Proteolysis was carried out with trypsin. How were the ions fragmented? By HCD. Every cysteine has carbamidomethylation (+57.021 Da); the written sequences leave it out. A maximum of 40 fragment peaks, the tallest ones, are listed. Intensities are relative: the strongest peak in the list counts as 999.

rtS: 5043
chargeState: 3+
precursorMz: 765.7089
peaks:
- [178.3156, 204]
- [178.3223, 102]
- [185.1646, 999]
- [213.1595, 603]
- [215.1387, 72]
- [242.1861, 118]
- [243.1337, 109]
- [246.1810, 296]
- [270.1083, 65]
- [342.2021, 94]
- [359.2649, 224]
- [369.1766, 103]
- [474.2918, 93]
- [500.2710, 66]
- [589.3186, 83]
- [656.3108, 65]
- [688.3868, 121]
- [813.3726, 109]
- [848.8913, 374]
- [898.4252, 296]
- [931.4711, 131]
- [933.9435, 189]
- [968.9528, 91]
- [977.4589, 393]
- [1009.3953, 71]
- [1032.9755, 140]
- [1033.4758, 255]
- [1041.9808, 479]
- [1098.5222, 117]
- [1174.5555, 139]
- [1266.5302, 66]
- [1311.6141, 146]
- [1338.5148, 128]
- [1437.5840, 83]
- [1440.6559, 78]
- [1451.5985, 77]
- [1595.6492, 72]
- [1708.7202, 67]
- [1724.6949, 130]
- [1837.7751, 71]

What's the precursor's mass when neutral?
2294.105 Da, obtained as 3 × (m/z − 1.00728).

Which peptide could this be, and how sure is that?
{"VLESAVANAEHNEGADVDDLKV": "99%"}

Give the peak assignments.
185.1646: a2, 213.1595: b2, 215.1387: int(LE-CO), 242.1861: int(LK), 243.1337: int(LE), 246.1810: y2, 342.2021: b3, 359.2649: y3, 474.2918: y4, 500.2710: b5, 589.3186: y5, 656.3108: y12++, 688.3868: y6, 813.3726: y15++, 848.8913: y16++, 898.4252: y17++, 931.4711: y9, 933.9435: y18++, 968.9528: y19-NH3++, 977.4589: y19++, 1032.9755: y20-H2O++, 1033.4758: y20-NH3++, 1041.9808: y20++, 1098.5222: y21++, 1174.5555: y11, 1311.6141: y12, 1440.6559: y13